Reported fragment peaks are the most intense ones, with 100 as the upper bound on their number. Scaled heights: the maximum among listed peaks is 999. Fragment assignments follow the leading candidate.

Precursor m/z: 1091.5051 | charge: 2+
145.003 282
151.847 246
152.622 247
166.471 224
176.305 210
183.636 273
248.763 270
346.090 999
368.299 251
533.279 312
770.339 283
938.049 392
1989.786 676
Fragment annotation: 346.090 -> b3
Call: DDDLLLNENYSEIDTDVAK
Probability: 0.60
Other contenders: nothing close
Measured neutral mass: 2180.996 Da

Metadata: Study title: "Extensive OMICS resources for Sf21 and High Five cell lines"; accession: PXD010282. Organisms in this study: Spodoptera frugiperda and Trichoplusia ni. Experimental condition: strain: High Five; material: cells; extract: tryptic peptides, high pH reversed-phase prefractionated; method: MaxQuant Andromeda peak list, HCD FTMS. Digestion protease: trypsin. Multiply charged fragments may be listed at their singly charged m/z, since the data were charge-deconvoluted.